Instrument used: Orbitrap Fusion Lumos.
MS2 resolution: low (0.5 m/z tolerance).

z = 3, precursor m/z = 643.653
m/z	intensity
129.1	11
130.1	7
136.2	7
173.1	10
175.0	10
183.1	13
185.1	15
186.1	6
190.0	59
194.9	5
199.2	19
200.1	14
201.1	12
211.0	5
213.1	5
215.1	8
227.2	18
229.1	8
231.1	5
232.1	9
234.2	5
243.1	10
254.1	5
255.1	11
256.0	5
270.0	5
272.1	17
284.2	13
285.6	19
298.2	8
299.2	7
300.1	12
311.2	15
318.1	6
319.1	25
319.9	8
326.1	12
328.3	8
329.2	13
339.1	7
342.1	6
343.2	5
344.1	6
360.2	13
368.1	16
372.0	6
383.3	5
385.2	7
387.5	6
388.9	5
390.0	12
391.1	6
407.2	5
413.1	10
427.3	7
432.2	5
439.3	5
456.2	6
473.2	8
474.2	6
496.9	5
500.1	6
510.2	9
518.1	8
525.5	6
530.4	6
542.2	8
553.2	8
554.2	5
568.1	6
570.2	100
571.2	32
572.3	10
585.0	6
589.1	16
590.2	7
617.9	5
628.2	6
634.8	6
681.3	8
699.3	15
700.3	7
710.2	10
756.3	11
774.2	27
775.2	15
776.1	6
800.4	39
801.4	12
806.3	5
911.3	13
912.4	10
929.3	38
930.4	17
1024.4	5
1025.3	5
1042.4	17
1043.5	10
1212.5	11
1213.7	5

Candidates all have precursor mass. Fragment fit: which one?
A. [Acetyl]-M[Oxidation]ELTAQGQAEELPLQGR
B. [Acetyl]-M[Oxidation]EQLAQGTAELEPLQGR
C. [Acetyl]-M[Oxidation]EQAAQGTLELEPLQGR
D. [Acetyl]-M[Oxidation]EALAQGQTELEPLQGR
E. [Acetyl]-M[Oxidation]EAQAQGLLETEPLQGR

Option E: [Acetyl]-M[Oxidation]EAQAQGLLETEPLQGR.

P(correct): 99%
Peak identities: 175.0 y_1 | 190.0 b_1 | 232.1 y_2 | 285.6 y_5^2 | 319.1 b_2 | 342.1 y_3-H2O | 360.2 y_3 | 390.0 b_3 | 473.2 y_4 | 500.1 b_4-H2O | 518.1 b_4 | 553.2 y_5-NH3 | 570.2 y_5 | 571.2 y_5 isotope | 589.1 b_5 | 590.2 b_5 isotope | 681.3 y_6-H2O | 699.3 y_6 | 756.3 b_7-H2O | 774.2 b_7 | 775.2 b_7 isotope | 800.4 y_7 | 801.4 y_7 isotope | 929.3 y_8 | 930.4 y_8 isotope | 1042.4 y_9 | 1043.5 y_9 isotope | 1212.5 y_11 | 1213.7 y_11 isotope